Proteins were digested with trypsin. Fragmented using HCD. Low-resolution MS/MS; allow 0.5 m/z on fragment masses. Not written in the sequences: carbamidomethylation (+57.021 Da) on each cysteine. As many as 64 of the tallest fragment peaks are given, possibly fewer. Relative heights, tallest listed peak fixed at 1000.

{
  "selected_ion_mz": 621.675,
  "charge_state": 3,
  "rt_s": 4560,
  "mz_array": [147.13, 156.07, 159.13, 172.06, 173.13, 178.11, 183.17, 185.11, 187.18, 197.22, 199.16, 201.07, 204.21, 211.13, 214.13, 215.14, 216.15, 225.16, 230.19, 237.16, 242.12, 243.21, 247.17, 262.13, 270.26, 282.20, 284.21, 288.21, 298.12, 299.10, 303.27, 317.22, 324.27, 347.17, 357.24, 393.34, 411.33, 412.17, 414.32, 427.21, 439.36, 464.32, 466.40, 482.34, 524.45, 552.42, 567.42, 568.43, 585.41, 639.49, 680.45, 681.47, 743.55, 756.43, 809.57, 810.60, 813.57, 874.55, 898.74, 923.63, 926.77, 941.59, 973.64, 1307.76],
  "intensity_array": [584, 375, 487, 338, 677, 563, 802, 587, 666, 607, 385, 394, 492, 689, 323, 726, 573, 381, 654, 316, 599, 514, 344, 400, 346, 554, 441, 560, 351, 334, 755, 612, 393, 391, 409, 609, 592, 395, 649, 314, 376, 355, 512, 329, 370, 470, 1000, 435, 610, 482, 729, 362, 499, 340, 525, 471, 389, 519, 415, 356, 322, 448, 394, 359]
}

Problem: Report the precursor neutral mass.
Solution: M = (m/z − 1.00728) × 3 = 1862.003 Da.

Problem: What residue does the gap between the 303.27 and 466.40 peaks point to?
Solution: The gap is 163.13, which matches tyrosine (Y), residue mass 163.06.

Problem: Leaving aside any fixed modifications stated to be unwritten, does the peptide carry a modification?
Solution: None.

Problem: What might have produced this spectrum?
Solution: SKPLAEIDSIELTYGVK
How sure: secure, 99%

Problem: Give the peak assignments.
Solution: y1 at 147.13, y3 at 303.27, y4 at 466.40, y5 at 567.42, y5 iso1 at 568.43, y6 at 680.45, y6 iso1 at 681.47, y7 or b15^2+ at 809.57, b9 at 941.59

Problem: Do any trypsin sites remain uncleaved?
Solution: The peptide contains none.

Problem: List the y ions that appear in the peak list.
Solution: y1, y3, y4, y5 and y6.

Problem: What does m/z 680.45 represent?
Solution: At m/z 680.45: y6, corresponding to the last 6 residues (LTYGVK), charge 1+.